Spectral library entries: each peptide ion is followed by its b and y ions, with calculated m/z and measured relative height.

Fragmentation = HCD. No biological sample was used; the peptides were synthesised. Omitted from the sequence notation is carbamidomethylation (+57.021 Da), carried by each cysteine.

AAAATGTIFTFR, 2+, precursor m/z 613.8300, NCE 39
143.081 100 b2
175.119 26 y1
214.119 82 b3
285.156 8 b4
322.187 8 y2
423.235 16 y3
570.303 52 y4
683.388 29 y5
784.435 23 y6
841.457 78 y7
942.504 76 y8
1013.541 36 y9
1084.579 21 y10

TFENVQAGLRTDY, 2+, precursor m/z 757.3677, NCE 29
182.081 5 y1
249.123 58 b2
297.108 3 y2
378.166 20 b3
398.156 2 y3
462.233 4 y8²⁺
492.209 22 b4
554.257 25 y4
591.277 25 b5
667.341 8 y5
719.336 3 b6
724.362 64 y6
790.373 2 b7
795.400 74 y7
923.458 100 y8
960.479 1 b9
1022.527 28 y9
1116.580 5 b10
1136.569 35 y10
1265.612 39 y11
1412.680 1 y12

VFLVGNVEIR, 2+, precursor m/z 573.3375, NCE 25
175.119 3 y1
247.144 83 b2
288.203 5 y2
360.228 54 b3
393.727 3 y7²⁺
417.246 8 y3
450.269 18 y8²⁺
459.297 8 b4
516.314 5 y4
523.803 8 y9²⁺
630.357 11 y5
687.378 100 y6
786.447 74 y7
899.531 72 y8
1046.599 5 y9

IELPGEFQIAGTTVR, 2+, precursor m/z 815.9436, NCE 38
175.119 18 y1
243.134 100 b2
274.187 4 y2
356.218 3 b3
375.235 5 y3
476.283 5 y4
533.304 34 y5
604.341 69 y6
638.338 21 y12²⁺
694.880 2 y13²⁺
717.425 48 y7
845.484 42 y8
992.552 49 y9
1121.595 14 y10
1178.616 41 y11
1275.669 80 y12
1388.753 6 y13

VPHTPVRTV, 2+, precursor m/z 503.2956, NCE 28
110.071 12 Imm-H
197.128 9 b2
219.134 2 y2
316.182 4 b6²⁺
334.187 12 b3
405.235 100 y7²⁺
435.235 8 b4
444.756 38 b8²⁺
453.761 66 y8²⁺
571.356 58 y5
672.404 35 y6
809.463 34 y7
906.516 3 y8

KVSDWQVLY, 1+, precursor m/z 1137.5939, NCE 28
228.171 2 b2
315.203 4 b3
430.230 18 b4
708.372 6 y5
744.367 41 b6
843.436 100 b7
956.520 92 b8

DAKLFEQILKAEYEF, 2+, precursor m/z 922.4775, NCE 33
166.086 18 y1
187.071 8 b2
295.129 10 y2
315.166 37 b3
416.714 2 b7²⁺
428.250 100 b4
458.192 10 y3
473.256 2 b8²⁺
575.319 32 b5
587.235 1 y4
629.364 9 b11²⁺
658.272 1 y5
693.885 10 b12²⁺
704.361 15 b6
775.417 6 b13²⁺
786.367 30 y6
829.445 7 y13²⁺
832.420 14 b7
839.938 5 b14²⁺
864.964 2 y14²⁺
899.451 18 y7
945.504 21 b8
1012.535 6 y8
1058.588 18 b9
1140.594 4 y9
1186.683 4 b10
1257.720 3 b11
1269.636 7 y10
1386.763 4 b12
1416.705 3 y11

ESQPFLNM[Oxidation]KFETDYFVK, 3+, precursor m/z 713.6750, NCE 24
147.113 2 y1
246.181 1 y2
345.140 3 b3
556.313 3 y4
588.800 1 y9²⁺
662.318 3 y10²⁺
671.340 1 y5
684.319 2 b11²⁺
702.346 1 b6
719.340 16 y11²⁺
772.388 4 y6
775.882 12 y12²⁺
849.416 8 y13²⁺
897.942 100 y14²⁺
901.430 4 y7
961.971 5 y15²⁺
1005.487 1 y16²⁺
1048.499 3 y8

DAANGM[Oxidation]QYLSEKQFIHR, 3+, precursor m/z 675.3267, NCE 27
175.119 17 y1
187.071 77 b2
258.108 29 b3
312.178 9 y2
372.151 6 b4
414.746 6 y6²⁺
425.262 6 y3
522.783 17 y8²⁺
572.330 9 y4
579.325 14 y9²⁺
660.857 23 y10²⁺
700.389 11 y5
724.886 17 y11²⁺
798.404 17 y12²⁺
826.914 83 y13²⁺
828.484 6 y6
883.936 100 y14²⁺
919.454 46 y15²⁺
925.431 6 b16²⁺
1044.558 9 y8
1157.643 6 y9

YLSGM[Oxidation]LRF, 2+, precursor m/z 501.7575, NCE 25
166.086 2 y1
277.155 24 b2
363.684 2 y6²⁺
364.187 3 b3
420.226 4 y7²⁺
435.271 1 y3
639.328 8 y5
726.360 100 y6
839.444 9 y7

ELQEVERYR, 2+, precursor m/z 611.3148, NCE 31
175.119 41 y1
243.134 10 b2
338.182 22 y2
361.701 26 y5²⁺
371.193 14 b3
426.222 5 y6²⁺
490.251 30 y7²⁺
494.283 33 y3
500.235 13 b4
546.793 100 y8²⁺
599.304 6 b5
623.326 8 y4
722.394 11 y5
728.346 4 b6
851.437 13 y6
884.447 14 b7
979.496 8 y7
1047.510 15 b8

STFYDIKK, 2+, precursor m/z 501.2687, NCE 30
147.113 20 y1
189.087 48 b2
275.208 23 y2
333.695 1 y5²⁺
336.155 4 b3
388.292 23 y3
407.229 37 y6²⁺
457.753 20 y7²⁺
503.319 30 y4
614.246 3 b5
666.382 70 y5
813.451 100 y6
914.498 5 y7

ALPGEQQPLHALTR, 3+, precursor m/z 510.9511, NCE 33
175.119 15 y1
185.128 27 b2
276.167 12 y2
299.177 46 y5²⁺
389.251 23 y3
404.245 31 y7²⁺
460.288 69 y4
532.304 12 y9²⁺
596.825 15 y10²⁺
597.347 77 y5
625.336 100 y11²⁺
673.862 100 y12²⁺
710.431 12 y6
807.484 100 y7
935.542 12 y8
1063.601 4 y9